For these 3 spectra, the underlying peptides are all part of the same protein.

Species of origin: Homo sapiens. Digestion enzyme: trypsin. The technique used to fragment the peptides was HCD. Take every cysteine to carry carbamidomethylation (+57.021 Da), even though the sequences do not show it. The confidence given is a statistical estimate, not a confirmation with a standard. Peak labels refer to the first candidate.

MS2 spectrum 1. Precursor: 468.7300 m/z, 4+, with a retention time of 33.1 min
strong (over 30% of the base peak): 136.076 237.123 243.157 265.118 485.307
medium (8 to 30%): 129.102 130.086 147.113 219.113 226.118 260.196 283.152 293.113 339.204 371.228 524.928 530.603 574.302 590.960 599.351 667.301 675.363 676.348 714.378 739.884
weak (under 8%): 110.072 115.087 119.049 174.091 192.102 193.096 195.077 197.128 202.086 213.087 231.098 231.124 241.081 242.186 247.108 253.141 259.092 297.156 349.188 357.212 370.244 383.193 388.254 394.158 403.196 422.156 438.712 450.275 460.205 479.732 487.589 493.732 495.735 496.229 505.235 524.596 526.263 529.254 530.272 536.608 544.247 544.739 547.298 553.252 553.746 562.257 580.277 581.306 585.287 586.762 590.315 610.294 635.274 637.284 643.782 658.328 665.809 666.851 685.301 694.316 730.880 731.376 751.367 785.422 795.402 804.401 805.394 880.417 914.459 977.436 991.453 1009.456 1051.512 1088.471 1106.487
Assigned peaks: {"y1": 147.113, "y2": 260.196, "y3": 388.254, "y4": 485.307, "y4(2+)": 243.157, "y5": 599.351, "y6": 714.378, "y7": 785.422, "y8": 914.459, "y9": 1051.512, "y9(2+)": 526.263, "y10(2+)": 590.315, "y12(2+)": 675.363, "y13(2+)": 739.884, "y14(2+)": 804.401, "y14(3+)": 536.608, "y15(3+)": 590.960, "b2": 265.118, "b3": 394.158, "b8(2+)": 479.732, "b9(2+)": 544.247, "b11(2+)": 637.284, "b12(2+)": 694.316, "y1-18": 129.102, "y1-17": 130.086, "y2-18": 242.186, "y3-18": 370.244, "y3-17": 371.228, "y10-18(2+)": 581.306, "y12-17(2+)": 666.851, "y13-18(2+)": 730.880, "y13-17(2+)": 731.376, "y14-18(2+)": 795.402, "b2-18": 247.108, "b12-18(2+)": 685.301, "a2": 237.123, "internal-PQ": 226.118, "internal-EE-28": 231.098, "internal-EE-18": 241.081, "internal-EE": 259.092, "internal-YE": 293.113, "internal-PQL": 339.204, "internal-YEE": 422.156, "Imm-H": 110.072, "Imm-Y": 136.076}
Suggested sequence: TYEEGLKHEAN(+0.98)NPQLK [90%]

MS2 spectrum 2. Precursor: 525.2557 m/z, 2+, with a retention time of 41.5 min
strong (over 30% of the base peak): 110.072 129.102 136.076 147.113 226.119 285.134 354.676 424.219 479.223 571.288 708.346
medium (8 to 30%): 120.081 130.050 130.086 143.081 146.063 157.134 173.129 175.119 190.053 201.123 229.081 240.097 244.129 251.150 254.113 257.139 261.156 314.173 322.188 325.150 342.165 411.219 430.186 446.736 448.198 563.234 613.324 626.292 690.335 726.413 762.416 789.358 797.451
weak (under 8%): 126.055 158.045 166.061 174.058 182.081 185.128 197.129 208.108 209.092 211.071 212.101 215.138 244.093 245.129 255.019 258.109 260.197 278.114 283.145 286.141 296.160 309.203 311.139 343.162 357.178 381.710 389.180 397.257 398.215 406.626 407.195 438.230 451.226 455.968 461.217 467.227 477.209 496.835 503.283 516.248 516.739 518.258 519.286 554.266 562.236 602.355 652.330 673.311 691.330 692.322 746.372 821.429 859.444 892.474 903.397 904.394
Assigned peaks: {"y1": 147.113, "y2": 261.156, "y3": 424.219, "y4": 571.288, "y5": 708.346, "y5(2+)": 354.676, "y6": 821.429, "y6(2+)": 411.219, "y7": 892.474, "y7(2+)": 446.736, "b1": 158.045, "b2": 229.081, "b3": 342.165, "b4": 479.223, "b5": 626.292, "b6": 789.358, "b7": 903.397, "y1-18": 129.102, "y1-17": 130.086, "y2-17": 244.129, "y3-17": 407.195, "y4-17": 554.266, "b2-18": 211.071, "b4-18": 461.217, "a1": 130.050, "a3": 314.173, "a4": 451.226, "p-18(2+)": 516.248, "p-17(2+)": 516.739, "internal-AI-28": 157.134, "internal-AI": 185.128, "internal-IH": 251.150, "internal-HF-28": 257.139, "internal-YN": 278.114, "internal-FY-28": 283.145, "internal-HF": 285.134, "internal-FY": 311.139, "internal-AIH": 322.188, "internal-IHF": 398.215, "internal-HFY": 448.198, "internal-HFYN": 562.236, "Imm-H": 110.072, "Imm-F": 120.081, "Imm-Y": 136.076}
Suggested sequence: (+42.01)-DAIHFYNK [99%]

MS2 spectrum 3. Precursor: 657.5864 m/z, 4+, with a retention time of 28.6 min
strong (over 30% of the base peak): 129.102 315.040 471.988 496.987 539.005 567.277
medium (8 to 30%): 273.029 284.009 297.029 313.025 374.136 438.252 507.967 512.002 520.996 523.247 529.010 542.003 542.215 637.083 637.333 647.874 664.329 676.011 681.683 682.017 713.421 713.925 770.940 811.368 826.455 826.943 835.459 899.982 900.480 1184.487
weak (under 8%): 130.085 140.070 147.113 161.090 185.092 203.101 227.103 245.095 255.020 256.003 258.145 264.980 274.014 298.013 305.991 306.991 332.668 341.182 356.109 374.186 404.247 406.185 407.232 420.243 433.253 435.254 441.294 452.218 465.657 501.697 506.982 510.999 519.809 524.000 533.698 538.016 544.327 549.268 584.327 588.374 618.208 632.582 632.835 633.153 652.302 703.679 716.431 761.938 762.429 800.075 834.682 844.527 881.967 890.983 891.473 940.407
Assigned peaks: {"y1": 147.113, "y3": 404.247, "y5": 588.374, "y6": 716.431, "y7": 844.527, "y11(3+)": 438.252, "y12(2+)": 713.421, "y13(2+)": 770.940, "y14(2+)": 835.459, "y15(2+)": 899.982, "y17(3+)": 681.683, "y1-18": 129.102, "y1-17": 130.085, "y2-18": 258.145, "y11-18(2+)": 647.874, "y13-18(2+)": 761.938, "y13-17(2+)": 762.429, "y14-18(2+)": 826.455, "y14-17(2+)": 826.943, "y15-18(2+)": 890.983, "y15-17(2+)": 891.473, "b3-18": 341.182, "b5-18": 567.277, "b6-18": 664.329, "b6-18(2+)": 332.668, "b7-18": 811.368, "b7-18(2+)": 406.185, "b8-18": 940.407, "b10-18": 1184.487, "a2": 203.101, "internal-EPM(+15.99)": 374.136, "internal-PM(+15.99)EED": 618.208, "y17(3+) isotope": 682.017, "y12(2+) isotope": 713.925, "y15(2+) isotope": 900.480}
Suggested sequence: ETKPEPM(+15.99)EEDLPENKKQALKEK [99%]

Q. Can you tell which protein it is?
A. Stress-induced-phosphoprotein 1 (STIP1, P31948).

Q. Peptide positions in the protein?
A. TYEEGLKHEANNPQLK (94-109), ETKPEPMEEDLPENKKQALKEK (208-229), DAIHFYNK (318-325).

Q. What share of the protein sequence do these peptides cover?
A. Residue count: 46 covered of 543 total (8%).